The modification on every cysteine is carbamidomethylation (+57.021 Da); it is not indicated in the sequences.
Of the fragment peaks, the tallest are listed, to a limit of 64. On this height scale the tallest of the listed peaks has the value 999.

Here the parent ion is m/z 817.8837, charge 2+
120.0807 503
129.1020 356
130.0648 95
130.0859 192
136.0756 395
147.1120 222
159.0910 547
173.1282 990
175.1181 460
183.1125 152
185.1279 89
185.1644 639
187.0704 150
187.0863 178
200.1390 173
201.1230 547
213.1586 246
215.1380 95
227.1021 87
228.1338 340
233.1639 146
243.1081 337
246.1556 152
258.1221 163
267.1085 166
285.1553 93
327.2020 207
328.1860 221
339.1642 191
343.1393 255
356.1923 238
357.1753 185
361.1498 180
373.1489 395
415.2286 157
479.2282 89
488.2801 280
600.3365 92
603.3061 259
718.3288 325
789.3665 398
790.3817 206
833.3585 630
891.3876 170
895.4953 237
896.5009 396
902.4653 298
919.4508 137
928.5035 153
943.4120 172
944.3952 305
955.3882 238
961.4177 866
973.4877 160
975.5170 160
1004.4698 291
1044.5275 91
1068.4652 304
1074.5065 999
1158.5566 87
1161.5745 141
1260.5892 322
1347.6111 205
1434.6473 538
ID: TVSSWLQDDDELAR
Estimated confidence: 99%
Mods: none
Formula: C69H107N19O27
Share of listed intensity explained: 47%
Bond coverage: 11 of 13
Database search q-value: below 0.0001
Taxon: Phaeocystis antarctica
Matched peaks:
120.0807 503 unknown
129.1020 356 unknown
130.0648 95 unknown
130.0859 192 unknown
136.0756 395 unknown
147.1120 222 unknown
159.0910 547 immonium W
173.1282 990 a2
175.1181 460 y1
183.1125 152 b2-H2O
185.1279 89 internal-LA
185.1644 639 unknown
187.0704 150 unknown
187.0863 178 unknown
200.1390 173 unknown
201.1230 547 b2
213.1586 246 unknown
215.1380 95 unknown
227.1021 87 unknown
228.1338 340 unknown
233.1639 146 unknown
243.1081 337 unknown
246.1556 152 y2
258.1221 163 unknown
267.1085 166 unknown
285.1553 93 unknown
327.2020 207 unknown
328.1860 221 unknown
339.1642 191 unknown
343.1393 255 internal-SSW-H2O
356.1923 238 unknown
357.1753 185 b4-H2O
361.1498 180 internal-SSW
373.1489 395 unknown
415.2286 157 unknown
479.2282 89 unknown
488.2801 280 y4
600.3365 92 unknown
603.3061 259 y5
718.3288 325 y6
789.3665 398 unknown
790.3817 206 unknown
833.3585 630 y7
891.3876 170 unknown
895.4953 237 unknown
896.5009 396 unknown
902.4653 298 unknown
919.4508 137 unknown
928.5035 153 unknown
943.4120 172 y8-H2O
944.3952 305 y8-NH3
955.3882 238 unknown
961.4177 866 y8
973.4877 160 unknown
975.5170 160 unknown
1004.4698 291 unknown
1044.5275 91 unknown
1068.4652 304 unknown
1074.5065 999 y9
1158.5566 87 unknown
1161.5745 141 unknown
1260.5892 322 y10
1347.6111 205 y11
1434.6473 538 y12

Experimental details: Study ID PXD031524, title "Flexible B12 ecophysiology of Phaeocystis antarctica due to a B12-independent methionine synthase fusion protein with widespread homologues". Species: Phaeocystis antarctica. Tryptic digests of culture proteins; trap and C18 reverse-phase nano-LC (140 min gradient) on a Q Exactive Orbitrap, data-dependent top-10 MS2, label-free. Proteins were proteolysed with trypsin. Instrument for these spectra: Q Exactive.